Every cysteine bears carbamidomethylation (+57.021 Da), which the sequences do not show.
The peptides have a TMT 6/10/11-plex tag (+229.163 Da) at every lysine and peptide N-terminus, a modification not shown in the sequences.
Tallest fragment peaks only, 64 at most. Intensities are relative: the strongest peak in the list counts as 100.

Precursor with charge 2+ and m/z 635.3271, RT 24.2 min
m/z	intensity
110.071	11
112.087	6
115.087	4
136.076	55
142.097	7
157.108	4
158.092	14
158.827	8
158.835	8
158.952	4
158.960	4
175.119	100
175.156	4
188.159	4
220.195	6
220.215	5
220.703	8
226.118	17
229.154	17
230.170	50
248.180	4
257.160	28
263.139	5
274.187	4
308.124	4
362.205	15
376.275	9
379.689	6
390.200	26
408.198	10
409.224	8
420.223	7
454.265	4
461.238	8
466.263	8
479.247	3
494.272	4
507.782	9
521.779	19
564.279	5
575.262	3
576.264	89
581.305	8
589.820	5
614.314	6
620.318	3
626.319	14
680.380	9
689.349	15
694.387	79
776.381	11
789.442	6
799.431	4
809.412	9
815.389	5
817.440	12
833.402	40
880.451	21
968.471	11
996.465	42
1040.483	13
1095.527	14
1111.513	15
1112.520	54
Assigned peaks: 175.119 is y1 +R, 274.187 is y2 +V, 494.272 is y4 +GY, 581.305 is y5 +S, 694.387 is y6 +I, 809.412 is y7 +D, 880.451 is y8 +A, 390.200 is b1 +C, 461.238 is b2 +A, 576.264 is b3 +D, 689.349 is b4 +I, 776.381 is b5 +S, 833.402 is b6 +G, 996.465 is b7 +Y, 1095.527 is b8 +V, 157.108 is y1-H2O, 158.092 is y1-NH3, 257.160 is y2-NH3, 420.223 is y3-NH3, 564.279 is y5-NH3, 815.389 is b6-H2O, 362.205 is a1, 968.471 is a7, 626.319 is parent-H2O++, 263.139 is int YV, 308.124 is int SGY, 112.087 is Imm-R-NH3, 136.076 is Imm-Y, 230.170 is tag ion
Peptide: CADISGYVR - 99%
PTMs: only the fixed ones; Monoisotopic mass: 1268.6386 Da; Precursor error: +0.8 ppm; Matched intensity: 68%; Bonds covered: 8 of 8; Organism: Oceanidesulfovibrio marinus; Cleavage: one end was not made by the enzyme

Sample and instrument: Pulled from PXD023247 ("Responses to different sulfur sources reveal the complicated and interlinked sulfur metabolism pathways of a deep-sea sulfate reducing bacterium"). organism=Oceanidesulfovibrio marinus. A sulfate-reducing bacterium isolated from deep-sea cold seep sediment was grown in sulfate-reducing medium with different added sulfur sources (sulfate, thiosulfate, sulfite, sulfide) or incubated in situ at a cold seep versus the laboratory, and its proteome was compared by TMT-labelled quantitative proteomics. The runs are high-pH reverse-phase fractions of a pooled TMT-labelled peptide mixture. Conditions of this sample: run type: fraction series; strain: CS1; material: cells. Digestion was done with trypsin. Fragmentation: HCD; instrument: Q Exactive Plus.